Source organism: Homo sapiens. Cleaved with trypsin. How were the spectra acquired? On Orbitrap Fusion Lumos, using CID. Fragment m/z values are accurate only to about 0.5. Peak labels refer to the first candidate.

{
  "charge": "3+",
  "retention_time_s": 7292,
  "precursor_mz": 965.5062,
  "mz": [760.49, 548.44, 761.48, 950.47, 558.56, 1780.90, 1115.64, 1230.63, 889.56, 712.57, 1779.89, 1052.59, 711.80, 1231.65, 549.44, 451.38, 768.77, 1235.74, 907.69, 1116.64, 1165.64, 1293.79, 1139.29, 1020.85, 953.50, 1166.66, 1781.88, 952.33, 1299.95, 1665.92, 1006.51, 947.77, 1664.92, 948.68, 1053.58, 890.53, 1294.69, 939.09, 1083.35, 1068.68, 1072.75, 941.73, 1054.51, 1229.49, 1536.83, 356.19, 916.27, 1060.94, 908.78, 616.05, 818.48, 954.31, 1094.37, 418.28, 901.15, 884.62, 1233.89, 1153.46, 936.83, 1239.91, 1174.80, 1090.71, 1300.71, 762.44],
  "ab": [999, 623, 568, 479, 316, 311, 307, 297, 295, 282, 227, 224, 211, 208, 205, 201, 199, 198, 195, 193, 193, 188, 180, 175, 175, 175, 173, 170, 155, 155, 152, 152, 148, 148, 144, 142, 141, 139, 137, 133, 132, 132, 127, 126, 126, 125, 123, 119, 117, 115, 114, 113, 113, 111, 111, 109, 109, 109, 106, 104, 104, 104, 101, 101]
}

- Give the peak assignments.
  y1 (451.38), y2 (548.44), y4 (760.49), y7 (1115.64), y7^2 (558.56), y8 (1230.63), y8^2 (616.05), y17^2 (1153.46), b4 (818.48), b6 (1052.59), b8 (1293.79), b9^2 (711.80), b10^2 (768.77), b11 (1664.92), b12 (1779.89), b13^2 (939.09), y5 or b5 (889.56), y2 isotope (549.44), y4 isotope (761.48), b6 isotope (1053.58), y8 isotope (1231.65), b8 isotope (1294.69), b11 isotope (1665.92), b12 isotope (1780.90)

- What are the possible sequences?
  [TMTpro]-VWDIAYLQEIEDPEEPDPK[TMTpro] [99%]

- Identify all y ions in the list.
  y1, y2, y4, y7, y8 and y17.